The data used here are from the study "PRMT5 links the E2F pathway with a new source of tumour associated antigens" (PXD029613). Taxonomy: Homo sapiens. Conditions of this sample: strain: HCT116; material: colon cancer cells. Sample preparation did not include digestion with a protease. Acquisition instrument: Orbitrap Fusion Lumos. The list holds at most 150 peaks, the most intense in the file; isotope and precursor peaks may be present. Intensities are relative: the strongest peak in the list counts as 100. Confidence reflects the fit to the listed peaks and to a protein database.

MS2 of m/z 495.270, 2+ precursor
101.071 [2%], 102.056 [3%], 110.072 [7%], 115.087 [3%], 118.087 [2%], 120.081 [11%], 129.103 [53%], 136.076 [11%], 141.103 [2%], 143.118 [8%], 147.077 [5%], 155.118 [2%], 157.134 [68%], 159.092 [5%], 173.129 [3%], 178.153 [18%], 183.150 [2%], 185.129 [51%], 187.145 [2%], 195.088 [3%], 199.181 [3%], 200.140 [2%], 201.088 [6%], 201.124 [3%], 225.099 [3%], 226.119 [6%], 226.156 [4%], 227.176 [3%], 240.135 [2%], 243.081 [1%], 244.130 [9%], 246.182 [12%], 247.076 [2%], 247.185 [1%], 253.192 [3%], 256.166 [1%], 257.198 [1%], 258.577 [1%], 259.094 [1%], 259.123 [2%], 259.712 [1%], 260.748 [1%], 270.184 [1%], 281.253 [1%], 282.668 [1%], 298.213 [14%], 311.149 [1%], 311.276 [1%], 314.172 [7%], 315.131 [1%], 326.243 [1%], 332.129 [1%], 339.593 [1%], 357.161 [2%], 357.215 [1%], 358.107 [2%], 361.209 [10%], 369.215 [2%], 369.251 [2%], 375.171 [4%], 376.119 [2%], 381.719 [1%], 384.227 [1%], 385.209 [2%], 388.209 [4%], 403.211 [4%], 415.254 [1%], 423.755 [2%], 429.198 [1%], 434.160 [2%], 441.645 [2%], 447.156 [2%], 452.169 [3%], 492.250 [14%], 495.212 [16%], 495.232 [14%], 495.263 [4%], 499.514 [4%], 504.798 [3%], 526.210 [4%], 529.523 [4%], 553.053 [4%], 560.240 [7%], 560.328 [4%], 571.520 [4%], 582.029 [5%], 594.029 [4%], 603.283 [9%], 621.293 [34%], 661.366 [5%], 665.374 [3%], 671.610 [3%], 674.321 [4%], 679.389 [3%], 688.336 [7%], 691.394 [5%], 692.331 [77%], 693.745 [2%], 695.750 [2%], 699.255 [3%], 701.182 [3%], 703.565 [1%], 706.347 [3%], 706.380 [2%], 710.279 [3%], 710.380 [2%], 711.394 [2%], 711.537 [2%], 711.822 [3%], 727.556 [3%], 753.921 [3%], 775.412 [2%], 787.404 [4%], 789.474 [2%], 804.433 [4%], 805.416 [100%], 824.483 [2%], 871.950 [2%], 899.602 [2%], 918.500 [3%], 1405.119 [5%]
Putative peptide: ALLAEMDKV (firm)
Mods: none
Calculated mass: 988.5263 Da
Share of listed intensity explained: 56%
Residues the ladder does not order: none
Identified fragments: y_7 805.416; y_6 692.331; a_2 157.134; b_2 185.129; y_5 621.293; y_4 492.250; b_3 298.213; y_2 246.182; y_3 361.209; y_5-18 603.283; internal DK 244.130; internal LAE 314.172; internal AE 201.088; y_7^2 403.211; internal MDK 375.171; y_6-18 674.321; y_7-18 787.404; y_8 918.500; internal LL-28 199.181; imm E 102.056; internal LL 227.176; b_4 369.251; internal AEMD 447.156; internal EMD 376.119; internal EMD-18 358.107; y_1 118.087; internal MD 247.076; internal AEM 332.129; y_5^2 311.149; y_2 isotope 247.185